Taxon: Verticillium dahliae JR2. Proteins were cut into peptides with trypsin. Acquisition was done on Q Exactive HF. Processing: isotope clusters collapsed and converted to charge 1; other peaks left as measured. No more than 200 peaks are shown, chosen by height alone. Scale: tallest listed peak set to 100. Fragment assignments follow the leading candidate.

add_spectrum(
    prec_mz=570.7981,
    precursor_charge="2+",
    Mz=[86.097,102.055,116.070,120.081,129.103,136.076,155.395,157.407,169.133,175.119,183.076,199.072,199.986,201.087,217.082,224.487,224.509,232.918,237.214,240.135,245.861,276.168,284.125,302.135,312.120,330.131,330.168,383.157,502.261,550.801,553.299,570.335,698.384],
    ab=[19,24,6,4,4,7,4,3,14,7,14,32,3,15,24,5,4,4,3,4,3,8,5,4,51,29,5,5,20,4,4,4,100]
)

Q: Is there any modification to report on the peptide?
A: Yes, it carries acetylation on the N-terminus.

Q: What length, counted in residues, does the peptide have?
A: Number of residues: 10.

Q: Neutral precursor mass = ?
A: Applying (m/z − 1.00728) × 2 yields 1139.582 Da.

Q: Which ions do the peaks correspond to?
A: imm L/I = 86.097, imm E = 102.055, y1+ = 175.119, b2-H2O+ = 183.076, internal SE-H2O = 199.072, b2+ = 201.087, internal SE = 217.082, y2+ = 276.168, a3+ = 302.135, b3-H2O+ = 312.120, b3+ = 330.131, internal SEL = 330.168, y4+ = 502.261, y6+ = 698.384

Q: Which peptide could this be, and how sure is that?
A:
1) [+42.0106]-ASELPVPETR (99%)

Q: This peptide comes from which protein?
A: pyridoxal kinase (BJF96_g2206, A0A2J8CC21), residues 2 to 11.

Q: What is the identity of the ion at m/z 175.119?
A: The ion y1+ gives the peak at m/z 175.119; it corresponds to the last residue (R), charge 1+.